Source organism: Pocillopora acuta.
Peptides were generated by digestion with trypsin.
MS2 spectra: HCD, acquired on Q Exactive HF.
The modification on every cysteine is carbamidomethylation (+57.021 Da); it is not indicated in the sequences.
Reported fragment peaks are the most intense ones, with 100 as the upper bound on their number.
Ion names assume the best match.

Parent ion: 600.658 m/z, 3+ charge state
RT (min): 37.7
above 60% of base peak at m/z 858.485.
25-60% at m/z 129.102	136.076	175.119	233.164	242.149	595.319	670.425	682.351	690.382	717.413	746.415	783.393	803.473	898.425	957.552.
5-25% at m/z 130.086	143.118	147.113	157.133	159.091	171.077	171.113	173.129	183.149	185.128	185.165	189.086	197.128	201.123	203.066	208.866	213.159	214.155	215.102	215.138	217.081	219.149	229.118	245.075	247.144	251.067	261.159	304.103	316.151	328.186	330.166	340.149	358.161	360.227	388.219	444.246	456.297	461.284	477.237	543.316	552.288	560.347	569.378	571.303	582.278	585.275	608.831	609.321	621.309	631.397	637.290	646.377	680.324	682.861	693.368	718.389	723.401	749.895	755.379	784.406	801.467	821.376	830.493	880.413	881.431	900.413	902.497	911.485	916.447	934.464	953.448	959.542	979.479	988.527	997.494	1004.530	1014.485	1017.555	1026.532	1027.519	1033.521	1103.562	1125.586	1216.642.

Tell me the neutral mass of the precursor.
Neutral mass = 3 × (m/z − 1.00728) = 1798.952 Da.

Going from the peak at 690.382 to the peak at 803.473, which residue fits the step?
The interval measures 113.091 and matches leucine or isoleucine (L/I), residue mass 113.084.

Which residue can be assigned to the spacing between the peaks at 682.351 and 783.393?
Here the gap is 101.042, a match for threonine (T) with its residue mass of 101.048.

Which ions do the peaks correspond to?
y8: 898.425
y5: 595.319
y6: 682.351
b6: 690.382
b7: 803.473
imm(Y): 136.076
y1: 175.119
y7: 783.393
b5: 543.316
y8-H2O: 880.413
internal SDI: 316.151
y14-NH3(2+): 784.406
y9: 997.494
internal IVF: 360.227
y9-H2O: 979.479
b4: 444.246
b9: 1017.555
internal DIV: 328.186

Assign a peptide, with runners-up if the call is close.
KSDIVFLVDTSGSLYR
ID confidence: 99%

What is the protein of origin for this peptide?
Sushi, von Willebrand factor type A, EGF and pentraxin domain-containing protein 1 (pdam_00004327, A0A3M6T8D1, Pocillopora damicornis), residues 46 to 61 (not unique: other genes encoding it, 1).